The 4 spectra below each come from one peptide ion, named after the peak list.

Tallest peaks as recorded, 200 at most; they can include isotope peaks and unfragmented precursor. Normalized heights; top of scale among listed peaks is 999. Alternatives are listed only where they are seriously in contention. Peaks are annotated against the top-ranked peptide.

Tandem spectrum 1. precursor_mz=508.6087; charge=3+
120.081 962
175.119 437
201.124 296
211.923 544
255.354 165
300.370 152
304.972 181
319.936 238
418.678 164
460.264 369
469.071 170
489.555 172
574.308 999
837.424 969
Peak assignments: 175.119 = y(1) +R; 460.264 = y(3) +WV; 574.308 = y(4) +N; 837.424 = b(7); 120.081 = imm. F
Top hit: TGRLFFDINWVR
Match probability: 90%
Mods: none
Calculated monoisotopic mass: 1522.8045 Da
Protein: Aerobic glycerol-3-phosphate dehydrogenase (glpD, P18158)
Protein positions: 503-514

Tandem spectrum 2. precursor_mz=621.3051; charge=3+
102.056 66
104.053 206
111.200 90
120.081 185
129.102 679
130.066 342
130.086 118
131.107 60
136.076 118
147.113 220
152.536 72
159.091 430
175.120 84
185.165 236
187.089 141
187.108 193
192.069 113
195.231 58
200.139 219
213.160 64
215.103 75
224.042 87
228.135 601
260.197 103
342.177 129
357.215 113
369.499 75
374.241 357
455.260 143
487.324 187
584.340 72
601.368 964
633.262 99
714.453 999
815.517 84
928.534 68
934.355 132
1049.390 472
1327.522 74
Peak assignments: 147.113 = y(1) +K; 260.197 = y(2) +L; 374.241 = y(3) +N; 487.324 = y(4) +I; 601.368 = y(5) +N; 714.453 = y(6) +I; 633.262 = b(5); 934.355 = b(7) +WD; 1049.390 = b(8) +D; 129.102 = y(1)-18; 130.086 = y(1)-17; 357.215 = y(3)-17; 584.340 = y(5)-17; 185.165 = int VI-28; 187.108 = int DV-28; 200.139 = int IN-28; 213.160 = int VI; 215.103 = int DV; 228.135 = int IN; 342.177 = int NIN; 455.260 = int ININ; 102.056 = imm. E; 104.053 = imm. M; 159.091 = imm. W
Top hit: MKEDEWDDVININLK
Match probability: 99%
Mods: none
Calculated monoisotopic mass: 1860.8928 Da
Protein: 3-oxoacyl-[acyl-carrier-protein] reductase FabG (fabG, P51831)
Protein positions: 101-115

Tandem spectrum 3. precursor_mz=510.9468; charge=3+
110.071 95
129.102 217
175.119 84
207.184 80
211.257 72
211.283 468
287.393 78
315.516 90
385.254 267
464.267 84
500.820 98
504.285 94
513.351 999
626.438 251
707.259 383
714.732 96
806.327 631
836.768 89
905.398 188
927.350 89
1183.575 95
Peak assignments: 513.351 = y(4); 626.438 = y(5) +L; 707.259 = b(6); 806.327 = b(7) +V; 905.398 = b(8) +V; 129.102 = y(1)-18; 110.071 = imm. H
Top hit: (-17.03)-QVDEHDVVLPLRK
Match probability: 90%
Mods: cyclisation to pyroglutamate on the N-terminus
Calculated monoisotopic mass: 1529.8202 Da
Protein: Stage 0 sporulation protein YaaT (yaaT, P37541)
Protein positions: 50-62

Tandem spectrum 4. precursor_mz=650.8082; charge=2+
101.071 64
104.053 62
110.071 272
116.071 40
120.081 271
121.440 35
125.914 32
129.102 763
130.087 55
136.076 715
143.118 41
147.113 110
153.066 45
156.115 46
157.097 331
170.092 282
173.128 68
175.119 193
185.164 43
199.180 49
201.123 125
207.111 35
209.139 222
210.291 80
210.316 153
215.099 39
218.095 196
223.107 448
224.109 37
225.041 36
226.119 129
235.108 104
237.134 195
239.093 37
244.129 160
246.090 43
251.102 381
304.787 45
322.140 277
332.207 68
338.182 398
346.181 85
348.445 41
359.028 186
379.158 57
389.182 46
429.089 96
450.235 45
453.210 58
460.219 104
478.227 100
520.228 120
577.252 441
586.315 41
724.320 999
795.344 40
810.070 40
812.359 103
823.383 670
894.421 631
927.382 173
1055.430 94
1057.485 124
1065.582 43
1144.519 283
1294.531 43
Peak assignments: 175.119 = y(1) +R; 346.181 = y(3) +GN; 520.228 = y(4) +C[+71.0371]; 577.252 = y(5) +G; 724.320 = y(6) +F; 823.383 = y(7) +V; 894.421 = y(8) +A; 1057.485 = y(9) +Y; 1144.519 = y(10) +S; 157.097 = b(2) +GV; 244.129 = b(3) +S; 478.227 = b(5) +YA; 226.119 = b(3)-18; 389.182 = b(4)-18; 460.219 = b(5)-18; 129.102 = a(2); 450.235 = a(5); 207.111 = int YA-28; 223.107 = int SY-28; 235.108 = int YA; 251.102 = int SY; 322.140 = int SYA; 120.081 = imm. F; 136.076 = imm. Y; 224.109 = int SY-28 iso1
Top hit: GVSYAVFGC[+71.0371]GNR
Match probability: 90%
Protein: Bifunctional cytochrome P450/NADPH--P450 reductase 2 (cypB, O08336)
Protein positions: 565-576

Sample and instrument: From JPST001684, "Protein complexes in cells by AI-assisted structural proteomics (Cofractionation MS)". The sample material stems from Bacillus subtilis subsp. subtilis str. 168. Enzyme used for proteolysis: trypsin. The measurements were made on Q Exactive.